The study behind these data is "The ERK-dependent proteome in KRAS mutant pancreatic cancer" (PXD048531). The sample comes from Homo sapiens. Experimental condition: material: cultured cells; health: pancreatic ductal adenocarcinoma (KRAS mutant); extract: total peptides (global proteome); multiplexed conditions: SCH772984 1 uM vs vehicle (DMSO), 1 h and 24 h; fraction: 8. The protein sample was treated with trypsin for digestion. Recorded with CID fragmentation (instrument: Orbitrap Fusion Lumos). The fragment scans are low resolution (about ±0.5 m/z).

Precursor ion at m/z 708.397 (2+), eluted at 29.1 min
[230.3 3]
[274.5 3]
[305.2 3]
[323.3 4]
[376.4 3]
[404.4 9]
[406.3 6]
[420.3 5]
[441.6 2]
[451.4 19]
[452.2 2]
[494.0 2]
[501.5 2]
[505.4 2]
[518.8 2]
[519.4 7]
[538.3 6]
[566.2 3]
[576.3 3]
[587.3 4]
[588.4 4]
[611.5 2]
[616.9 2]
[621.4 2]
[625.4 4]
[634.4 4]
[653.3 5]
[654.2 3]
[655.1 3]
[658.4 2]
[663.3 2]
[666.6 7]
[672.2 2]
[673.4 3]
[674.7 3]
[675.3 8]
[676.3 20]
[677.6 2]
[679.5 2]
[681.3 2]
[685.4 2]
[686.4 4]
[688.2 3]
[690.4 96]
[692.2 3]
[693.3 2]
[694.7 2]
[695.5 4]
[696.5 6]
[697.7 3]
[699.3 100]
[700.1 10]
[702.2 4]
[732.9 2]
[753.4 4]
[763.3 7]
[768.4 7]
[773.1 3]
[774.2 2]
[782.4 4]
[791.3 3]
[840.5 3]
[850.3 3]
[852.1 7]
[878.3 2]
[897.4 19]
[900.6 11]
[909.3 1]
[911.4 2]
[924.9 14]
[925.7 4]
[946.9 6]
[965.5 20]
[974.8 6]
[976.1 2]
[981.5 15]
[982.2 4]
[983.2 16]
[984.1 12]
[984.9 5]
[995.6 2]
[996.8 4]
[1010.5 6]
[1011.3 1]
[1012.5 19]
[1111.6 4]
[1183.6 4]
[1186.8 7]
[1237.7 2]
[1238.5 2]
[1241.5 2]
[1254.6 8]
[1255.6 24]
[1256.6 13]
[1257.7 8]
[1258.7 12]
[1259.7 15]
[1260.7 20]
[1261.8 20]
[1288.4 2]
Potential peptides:
#1 [+304.2071]-VTEESDK[+304.2071] | about even, 45%
#2 [+304.2071]-TLDEDSK[+304.2071] | less likely, 30%
Another sequence also explains some of the peaks.
Precursor neutral mass: 1414.779 Da
Labelled peaks, assuming the first: {"451.4": "y1", "566.2": "y2", "653.3": "y3", "782.4": "y4", "911.4": "y5", "1012.5": "y6", "404.4": "b1", "634.4": "b3", "763.3": "b4", "850.3": "b5", "965.5": "b6", "995.6": "y6-NH3", "376.4": "a1", "699.3": "prec-H2O²⁺", "654.2": "y3 13C"}